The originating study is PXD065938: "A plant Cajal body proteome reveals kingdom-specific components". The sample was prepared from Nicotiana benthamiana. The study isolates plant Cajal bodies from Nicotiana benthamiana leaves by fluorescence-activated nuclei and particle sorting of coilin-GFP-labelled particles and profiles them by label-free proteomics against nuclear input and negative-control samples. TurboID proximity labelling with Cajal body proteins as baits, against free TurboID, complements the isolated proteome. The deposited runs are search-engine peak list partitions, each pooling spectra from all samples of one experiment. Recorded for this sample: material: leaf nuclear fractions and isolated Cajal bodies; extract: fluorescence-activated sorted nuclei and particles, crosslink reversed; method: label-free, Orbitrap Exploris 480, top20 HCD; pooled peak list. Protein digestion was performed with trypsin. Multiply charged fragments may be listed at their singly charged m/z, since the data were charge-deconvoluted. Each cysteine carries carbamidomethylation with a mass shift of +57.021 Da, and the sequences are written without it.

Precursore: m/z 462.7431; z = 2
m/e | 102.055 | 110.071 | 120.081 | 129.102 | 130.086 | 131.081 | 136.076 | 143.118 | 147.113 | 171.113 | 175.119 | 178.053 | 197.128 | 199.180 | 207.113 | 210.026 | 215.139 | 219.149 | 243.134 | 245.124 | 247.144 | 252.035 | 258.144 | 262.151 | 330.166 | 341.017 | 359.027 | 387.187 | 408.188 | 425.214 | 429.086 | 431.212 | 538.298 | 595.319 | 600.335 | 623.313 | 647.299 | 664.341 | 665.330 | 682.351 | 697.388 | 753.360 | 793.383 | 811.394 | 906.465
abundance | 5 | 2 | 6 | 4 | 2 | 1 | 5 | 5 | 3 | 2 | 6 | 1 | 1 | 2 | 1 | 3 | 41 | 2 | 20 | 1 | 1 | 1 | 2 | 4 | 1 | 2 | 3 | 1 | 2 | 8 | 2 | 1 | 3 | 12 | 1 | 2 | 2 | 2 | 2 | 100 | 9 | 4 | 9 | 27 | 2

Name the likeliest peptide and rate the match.
  LESGLYSR: near certain

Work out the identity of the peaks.
Imm-E at 102.055; Imm-Y at 136.076; GL-CO internal at 143.118; GL internal at 171.113; y1 at 175.119; a2 at 215.139; b2 at 243.134; y2-NH3 at 245.124; SGL internal at 258.144; y2 at 262.151; b3 at 330.166; b4 at 387.187; y3-NH3 at 408.188; y3 at 425.214; y4 at 538.298; y5 at 595.319; y6-H2O at 664.341; y6-NH3 at 665.330; y6 at 682.351; y7-H2O at 793.383; y7 at 811.394

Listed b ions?
b2, b3 and b4.

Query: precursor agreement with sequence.
Error +0.4 ppm vs. calculated m/z 462.7429.

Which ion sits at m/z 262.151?
m/z 262.151, ion y2, the last 2 residues (SR), charge 1+.